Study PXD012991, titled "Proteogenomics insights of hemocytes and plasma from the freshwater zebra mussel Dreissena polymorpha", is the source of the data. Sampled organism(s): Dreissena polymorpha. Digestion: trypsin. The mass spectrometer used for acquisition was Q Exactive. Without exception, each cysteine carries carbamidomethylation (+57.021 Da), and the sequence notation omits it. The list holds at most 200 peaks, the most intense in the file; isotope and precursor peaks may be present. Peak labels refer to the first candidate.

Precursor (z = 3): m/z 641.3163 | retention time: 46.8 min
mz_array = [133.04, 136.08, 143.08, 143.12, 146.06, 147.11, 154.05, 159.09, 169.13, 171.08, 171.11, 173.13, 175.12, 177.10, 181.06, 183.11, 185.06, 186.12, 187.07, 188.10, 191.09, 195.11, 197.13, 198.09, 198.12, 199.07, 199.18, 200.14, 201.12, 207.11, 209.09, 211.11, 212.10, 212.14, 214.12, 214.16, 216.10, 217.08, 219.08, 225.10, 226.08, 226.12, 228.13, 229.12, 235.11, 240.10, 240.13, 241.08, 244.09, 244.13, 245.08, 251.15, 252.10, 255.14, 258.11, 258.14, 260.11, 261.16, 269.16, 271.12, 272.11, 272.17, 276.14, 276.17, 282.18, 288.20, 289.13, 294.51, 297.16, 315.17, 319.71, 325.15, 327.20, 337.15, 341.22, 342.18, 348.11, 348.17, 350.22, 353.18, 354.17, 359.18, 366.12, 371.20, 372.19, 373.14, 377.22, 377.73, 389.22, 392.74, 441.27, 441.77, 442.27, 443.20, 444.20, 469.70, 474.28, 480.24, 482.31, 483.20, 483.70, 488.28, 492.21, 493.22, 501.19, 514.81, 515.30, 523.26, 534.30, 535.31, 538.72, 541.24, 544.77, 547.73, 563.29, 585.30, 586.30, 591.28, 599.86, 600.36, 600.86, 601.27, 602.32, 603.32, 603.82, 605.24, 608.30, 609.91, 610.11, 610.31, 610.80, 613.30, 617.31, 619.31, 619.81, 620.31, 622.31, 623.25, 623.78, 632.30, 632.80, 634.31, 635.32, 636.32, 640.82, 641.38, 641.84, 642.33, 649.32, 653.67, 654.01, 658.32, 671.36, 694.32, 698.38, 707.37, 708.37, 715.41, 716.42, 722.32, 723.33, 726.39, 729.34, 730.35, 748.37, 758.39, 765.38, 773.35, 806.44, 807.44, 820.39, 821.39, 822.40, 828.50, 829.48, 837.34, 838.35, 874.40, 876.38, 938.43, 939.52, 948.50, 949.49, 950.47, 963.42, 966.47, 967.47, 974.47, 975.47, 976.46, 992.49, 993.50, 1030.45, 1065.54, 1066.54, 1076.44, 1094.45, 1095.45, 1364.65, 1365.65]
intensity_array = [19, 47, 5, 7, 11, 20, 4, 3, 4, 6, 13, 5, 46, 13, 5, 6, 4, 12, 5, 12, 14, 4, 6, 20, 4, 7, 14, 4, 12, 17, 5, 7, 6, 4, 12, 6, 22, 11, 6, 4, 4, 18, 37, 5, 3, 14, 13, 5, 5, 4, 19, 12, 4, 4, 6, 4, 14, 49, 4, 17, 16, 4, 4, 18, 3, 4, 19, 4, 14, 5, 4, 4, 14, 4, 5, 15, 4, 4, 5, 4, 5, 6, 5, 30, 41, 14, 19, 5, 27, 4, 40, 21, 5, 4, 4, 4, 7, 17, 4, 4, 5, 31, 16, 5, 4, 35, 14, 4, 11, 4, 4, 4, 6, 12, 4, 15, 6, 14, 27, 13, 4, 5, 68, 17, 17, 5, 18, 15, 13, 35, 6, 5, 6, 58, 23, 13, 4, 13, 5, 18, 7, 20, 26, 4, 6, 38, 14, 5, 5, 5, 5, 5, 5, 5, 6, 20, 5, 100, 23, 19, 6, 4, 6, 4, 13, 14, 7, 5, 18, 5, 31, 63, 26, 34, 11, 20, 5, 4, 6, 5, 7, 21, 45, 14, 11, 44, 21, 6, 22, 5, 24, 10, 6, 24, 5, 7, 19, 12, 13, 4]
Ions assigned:
147.11: y1 +K
261.16: y2 +N
389.22: y3 +Q
195.11: y3++
488.28: y4 +V
602.32: y5 +N
715.41: y6 +L
828.50: y7 +L
219.08: b2 +MS
366.12: b3 +M(+15.99)
623.25: b5 +KE
722.32: b6 +V
837.34: b7 +D
483.70: b8++ +E
1094.45: b9 +Q
547.73: b9++
244.13: y2-NH3
371.20: y3-H2O
372.19: y3-NH3
585.30: y5-NH3
698.38: y6-NH3
939.52: y8-NH3
534.30: y9-H2O++
605.24: b5-H2O
773.35: b7-CH4SO
1030.45: b9-CH4SO
1076.44: b9-H2O
538.72: b9-H2O++
191.09: a2
694.32: a6
635.32: p-H2O+++
327.20: int. LNV
341.22: int. LLN
342.18: int. NVQ
373.14: int. DEQ
492.21: int. SM(+15.99)KE
493.22: int. SM(+15.99)KE isotope
586.30: y5-NH3 isotope
603.32: y5 isotope
716.42: y6 isotope
723.33: b6 isotope
838.35: b7 isotope
1095.45: b9 isotope
Sequences that fit:
1. MSM(+15.99)KEVDEQLLNVQNK - 50%
2. MSM(+15.99)KEVDEQILNVQNK - 50%
Leucine and isoleucine cannot be told apart here.
Measured neutral mass: 1920.927 Da